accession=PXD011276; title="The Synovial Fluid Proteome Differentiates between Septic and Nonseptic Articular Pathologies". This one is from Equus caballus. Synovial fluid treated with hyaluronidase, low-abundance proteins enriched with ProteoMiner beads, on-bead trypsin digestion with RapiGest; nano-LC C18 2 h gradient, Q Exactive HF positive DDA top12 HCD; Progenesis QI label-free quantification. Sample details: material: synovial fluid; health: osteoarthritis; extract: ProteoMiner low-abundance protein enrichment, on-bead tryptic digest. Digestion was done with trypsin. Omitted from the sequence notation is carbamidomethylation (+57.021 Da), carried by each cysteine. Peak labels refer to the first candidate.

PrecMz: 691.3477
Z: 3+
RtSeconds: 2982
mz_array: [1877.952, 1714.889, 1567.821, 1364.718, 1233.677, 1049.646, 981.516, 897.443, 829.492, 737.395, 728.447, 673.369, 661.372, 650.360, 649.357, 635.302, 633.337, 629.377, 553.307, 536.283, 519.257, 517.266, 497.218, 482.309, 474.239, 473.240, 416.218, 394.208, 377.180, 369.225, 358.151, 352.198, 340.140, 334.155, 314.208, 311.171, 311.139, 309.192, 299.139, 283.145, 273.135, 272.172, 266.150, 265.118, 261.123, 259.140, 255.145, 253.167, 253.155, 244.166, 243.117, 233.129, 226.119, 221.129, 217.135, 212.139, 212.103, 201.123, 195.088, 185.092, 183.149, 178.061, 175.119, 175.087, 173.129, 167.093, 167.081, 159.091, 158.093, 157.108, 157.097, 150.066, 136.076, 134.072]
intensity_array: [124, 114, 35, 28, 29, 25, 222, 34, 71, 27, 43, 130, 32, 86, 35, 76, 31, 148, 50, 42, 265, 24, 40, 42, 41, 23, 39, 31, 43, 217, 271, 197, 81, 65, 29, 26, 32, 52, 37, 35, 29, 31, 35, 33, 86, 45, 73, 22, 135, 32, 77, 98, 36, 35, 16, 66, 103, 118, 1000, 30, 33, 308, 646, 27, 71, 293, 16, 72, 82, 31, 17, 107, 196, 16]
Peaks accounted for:
175.119  y1
272.172  y2
369.225  y3
553.307  y5
650.360  y6
737.395  y7
981.516  y9
1567.821  y13
1714.889  y14
1877.952  y15
195.088  b2
358.151  b3
157.108  y1-H2O
158.093  y1-NH3
255.145  y2-NH3
352.198  y3-NH3
536.283  y5-NH3
633.337  y6-NH3
1233.677  y11-NH3
1364.718  y12-NH3
340.140  b3-H2O
167.093  a2
157.097  internal-SP-CO
167.081  internal-SP-H2O
185.092  internal-SP
283.145  internal-YF-CO
311.139  internal-YF
334.155  internal-FW
497.218  internal-YFW
136.076  imm. Y
159.091  imm. W
Top hit: GHYFWMLRPFSPPSPPR
Match confidence: 0.99
PTMs: none; Chemical formula: C100H138N26O21S; Theoretical neutral mass: 2071.0251 Da; Share of listed intensity explained: 60%; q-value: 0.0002; Residues the ladder does not order: G1-H2, W5-R8, P9-F10, P13-S14